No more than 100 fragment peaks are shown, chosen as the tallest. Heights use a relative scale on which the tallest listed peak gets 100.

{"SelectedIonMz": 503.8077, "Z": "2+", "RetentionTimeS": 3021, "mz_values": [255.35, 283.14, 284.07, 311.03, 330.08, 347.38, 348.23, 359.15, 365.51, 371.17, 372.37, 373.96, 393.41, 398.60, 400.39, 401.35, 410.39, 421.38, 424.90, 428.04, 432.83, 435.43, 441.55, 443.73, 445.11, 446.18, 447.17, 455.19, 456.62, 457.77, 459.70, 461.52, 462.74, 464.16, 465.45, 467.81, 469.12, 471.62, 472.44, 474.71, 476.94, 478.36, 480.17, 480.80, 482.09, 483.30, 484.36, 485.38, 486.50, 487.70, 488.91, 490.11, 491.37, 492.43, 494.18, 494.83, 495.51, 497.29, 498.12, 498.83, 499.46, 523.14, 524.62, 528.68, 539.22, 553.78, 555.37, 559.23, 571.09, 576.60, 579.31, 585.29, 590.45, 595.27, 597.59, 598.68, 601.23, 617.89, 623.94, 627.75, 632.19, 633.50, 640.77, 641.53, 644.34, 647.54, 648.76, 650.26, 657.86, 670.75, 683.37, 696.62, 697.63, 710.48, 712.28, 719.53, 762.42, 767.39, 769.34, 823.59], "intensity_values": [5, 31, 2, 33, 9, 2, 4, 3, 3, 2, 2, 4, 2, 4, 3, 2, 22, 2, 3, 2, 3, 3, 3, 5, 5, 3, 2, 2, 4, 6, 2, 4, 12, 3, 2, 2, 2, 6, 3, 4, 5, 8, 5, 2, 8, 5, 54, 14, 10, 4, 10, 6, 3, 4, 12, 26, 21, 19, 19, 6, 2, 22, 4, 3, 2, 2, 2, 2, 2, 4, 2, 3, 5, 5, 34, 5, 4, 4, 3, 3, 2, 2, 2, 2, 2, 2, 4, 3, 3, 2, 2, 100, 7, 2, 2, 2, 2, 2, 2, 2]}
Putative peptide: YFVLPVIR
Estimated confidence: fairly confident, 85%
Molecular formula: C51H79N11O10; Matched intensity: 48%; Bonds covered: 4 of 7; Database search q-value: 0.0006; Precursor neutral mass: 1005.601 Da; Termini: one end was not made by the enzyme
Ions assigned: 484.36 (y4+); 597.59 (y5+); 696.62 (y6+); 311.03 (b2+); 410.39 (b3+); 523.14 (b4+); 719.53 (b6+); 283.14 (a2+); 494.83 (prec-H2O++); 485.38 (y4+ isotope); 598.68 (y5+ isotope); 697.63 (y6+ isotope)

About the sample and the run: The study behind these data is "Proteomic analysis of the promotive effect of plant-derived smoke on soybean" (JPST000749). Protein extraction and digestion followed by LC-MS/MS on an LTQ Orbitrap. Digestion protease: trypsin. Run on LTQ Orbitrap. Low-resolution MS/MS; allow 0.5 m/z on fragment masses.